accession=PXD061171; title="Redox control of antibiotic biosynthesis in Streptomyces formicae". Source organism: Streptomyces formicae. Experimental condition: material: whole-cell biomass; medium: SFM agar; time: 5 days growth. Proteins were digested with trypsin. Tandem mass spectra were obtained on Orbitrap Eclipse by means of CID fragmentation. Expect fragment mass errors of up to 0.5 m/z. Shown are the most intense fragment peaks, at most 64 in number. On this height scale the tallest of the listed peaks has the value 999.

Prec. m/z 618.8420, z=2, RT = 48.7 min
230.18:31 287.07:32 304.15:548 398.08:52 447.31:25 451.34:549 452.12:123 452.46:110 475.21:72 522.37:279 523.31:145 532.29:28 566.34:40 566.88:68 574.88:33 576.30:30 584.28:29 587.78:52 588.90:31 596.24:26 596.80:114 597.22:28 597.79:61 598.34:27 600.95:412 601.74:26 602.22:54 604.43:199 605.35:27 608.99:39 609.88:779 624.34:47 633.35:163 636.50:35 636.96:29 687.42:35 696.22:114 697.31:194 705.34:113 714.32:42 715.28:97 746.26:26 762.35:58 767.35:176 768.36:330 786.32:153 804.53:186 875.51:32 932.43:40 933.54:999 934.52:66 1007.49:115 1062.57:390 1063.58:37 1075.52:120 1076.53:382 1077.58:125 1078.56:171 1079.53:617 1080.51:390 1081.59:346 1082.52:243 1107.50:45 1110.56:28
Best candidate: (tmtpro)-GIETVEER (secure)
Mass error: +1.0 ppm | Share of listed intensity explained: 38% | Bond coverage: 7 of 7 | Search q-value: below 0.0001 | From protein: Putative dehydrogenase (KY5_4852c, A0A291QDI8) | Position in protein: 65-72 | Precursor neutral mass: 1235.669 Da
Peak assignments:
b6 933.54
parent-H2O^2+ 609.88
y2 304.15
b7 1062.57
b3 604.43
b5 804.53
y5 633.35
b4 705.34
b2 475.21
b6 isotope 934.52
y6 762.35
b7 isotope 1063.58
b4-H2O 687.42
y7 875.51
y2-NH3 287.07
a3 576.30
y4 532.29
b3 isotope 605.35
a2 447.31